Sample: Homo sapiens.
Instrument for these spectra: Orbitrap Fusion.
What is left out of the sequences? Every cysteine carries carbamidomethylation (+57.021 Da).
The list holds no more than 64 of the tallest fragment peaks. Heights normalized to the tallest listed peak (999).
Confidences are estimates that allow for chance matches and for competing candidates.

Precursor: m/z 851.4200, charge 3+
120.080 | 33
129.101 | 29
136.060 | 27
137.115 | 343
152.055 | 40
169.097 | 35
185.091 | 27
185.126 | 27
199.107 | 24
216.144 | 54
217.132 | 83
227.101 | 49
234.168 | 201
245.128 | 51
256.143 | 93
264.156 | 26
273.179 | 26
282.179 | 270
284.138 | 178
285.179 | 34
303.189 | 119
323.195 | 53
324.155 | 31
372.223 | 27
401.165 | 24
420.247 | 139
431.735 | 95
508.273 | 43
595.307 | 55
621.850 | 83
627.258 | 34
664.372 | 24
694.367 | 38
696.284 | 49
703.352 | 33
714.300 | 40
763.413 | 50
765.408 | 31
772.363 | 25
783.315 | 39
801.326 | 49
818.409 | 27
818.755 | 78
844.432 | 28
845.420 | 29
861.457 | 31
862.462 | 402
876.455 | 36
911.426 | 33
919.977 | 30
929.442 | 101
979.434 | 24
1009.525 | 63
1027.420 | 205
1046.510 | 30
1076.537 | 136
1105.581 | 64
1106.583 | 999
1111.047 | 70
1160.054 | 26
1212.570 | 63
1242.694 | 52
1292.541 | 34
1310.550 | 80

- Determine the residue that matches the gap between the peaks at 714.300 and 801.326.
  The spacing of 87.026 matches serine (S), whose residue mass is 87.032.

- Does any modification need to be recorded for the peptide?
  Yes, the peptide carries a heavy SILAC label on K1, phosphorylation on S3, a heavy SILAC label on K12 and a heavy SILAC label on R22.

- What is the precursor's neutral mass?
  2551.238 Da, obtained as 3 × (m/z − 1.00728).

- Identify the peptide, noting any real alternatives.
  * K[Label:13C(6)15N(2)]PS[Phospho]PSESPEPWK[Label:13C(6)15N(2)]PFPAVSPEPR[Label:13C(6)15N(4)]: 0.99

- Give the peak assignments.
  m/z 185.13: y1
m/z 282.18: y2
m/z 508.27: y4
m/z 595.31: y5
m/z 694.37: y6
m/z 765.41: y7
m/z 862.46: y8
m/z 431.74: y8^2+
m/z 1009.53: y9
m/z 1106.58: y10
m/z 1242.69: y11
m/z 621.85: y11^2+
m/z 763.41: y13^2+
m/z 876.46: y15^2+
m/z 919.98: y16^2+
m/z 1076.54: y19^2+
m/z 1160.05: y20^2+
m/z 234.17: b2
m/z 401.17: b3
m/z 714.30: b6
m/z 801.33: b7
m/z 1027.42: b9
m/z 1310.55: b11
m/z 772.36: b13^2+
m/z 1111.05: y20-H3PO4^2+
m/z 303.19: b3-H3PO4
m/z 696.28: b6-H2O
m/z 703.35: b7-H3PO4
m/z 783.32: b7-H2O
m/z 929.44: b9-H3PO4
m/z 1212.57: b11-H3PO4
m/z 1292.54: b11-H2O
m/z 818.76: p-H3PO4^3+
m/z 845.42: p-H2O^3+
m/z 169.10: PA internal
m/z 185.09: PS internal
m/z 199.11: PE-CO internal
m/z 217.13: PF-CO internal
m/z 227.10: PE internal
m/z 245.13: PF internal
m/z 256.14: PW-CO internal
m/z 284.14: PW internal
m/z 323.20: WK[Label:13C(6)15N(2)] internal
m/z 324.16: PEP internal
m/z 420.25: PWK[Label:13C(6)15N(2)] internal
m/z 627.26: PSESPE internal
m/z 664.37: PWK[Label:13C(6)15N(2)]PF internal
m/z 120.08: imm F

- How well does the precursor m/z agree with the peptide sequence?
  The theoretical value, m/z 851.4192, yields a relative error of +0.9 ppm.

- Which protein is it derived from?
  Chromosome alignment-maintaining phosphoprotein 1 (CHAMP1, Q96JM3), residues 280 to 301.

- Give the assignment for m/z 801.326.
  The ion at m/z 801.326 is b7, corresponding to the first 7 residues (KPSPSES), charge 1+.

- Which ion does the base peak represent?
  mz=1106.583; ion=y10; description=the last 10 residues (PFPAVSPEPR), charge 1+